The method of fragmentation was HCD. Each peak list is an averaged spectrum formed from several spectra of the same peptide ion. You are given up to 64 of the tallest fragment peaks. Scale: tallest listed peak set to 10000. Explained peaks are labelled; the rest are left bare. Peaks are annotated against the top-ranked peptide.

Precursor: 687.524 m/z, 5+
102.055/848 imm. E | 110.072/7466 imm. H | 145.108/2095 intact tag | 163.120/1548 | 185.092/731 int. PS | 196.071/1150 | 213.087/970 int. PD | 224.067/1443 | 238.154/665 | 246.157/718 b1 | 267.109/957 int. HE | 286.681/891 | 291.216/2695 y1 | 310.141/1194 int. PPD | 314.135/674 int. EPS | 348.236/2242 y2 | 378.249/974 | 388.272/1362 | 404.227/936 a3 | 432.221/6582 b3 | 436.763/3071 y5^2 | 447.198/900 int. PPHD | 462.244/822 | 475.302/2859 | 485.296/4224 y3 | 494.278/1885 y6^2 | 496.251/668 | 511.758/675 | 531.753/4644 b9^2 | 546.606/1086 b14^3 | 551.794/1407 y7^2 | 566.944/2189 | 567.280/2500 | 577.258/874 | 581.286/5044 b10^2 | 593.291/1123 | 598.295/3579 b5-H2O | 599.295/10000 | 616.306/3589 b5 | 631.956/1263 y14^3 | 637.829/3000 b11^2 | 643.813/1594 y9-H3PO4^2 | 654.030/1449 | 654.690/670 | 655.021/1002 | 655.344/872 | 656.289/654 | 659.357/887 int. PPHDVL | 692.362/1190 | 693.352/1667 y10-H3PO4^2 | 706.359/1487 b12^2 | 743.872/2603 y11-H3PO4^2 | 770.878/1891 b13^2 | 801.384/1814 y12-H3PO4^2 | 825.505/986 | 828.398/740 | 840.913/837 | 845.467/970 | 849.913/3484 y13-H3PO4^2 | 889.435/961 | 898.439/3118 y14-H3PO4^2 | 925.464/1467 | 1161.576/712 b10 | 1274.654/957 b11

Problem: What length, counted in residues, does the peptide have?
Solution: 27 residues long.

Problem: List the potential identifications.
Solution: (+144.10)-TGEPSPPHDVLHEPPDTVS(+79.97)DDDK(+144.10)DHGK(+144.10) (confidence 0.95)

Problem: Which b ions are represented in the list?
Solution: b1, b3, b5, b9, b10, b11, b12, b13 and b14.

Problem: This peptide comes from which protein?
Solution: RalA-binding protein 1 (Ralbp1, Q62172), residues 44 to 70.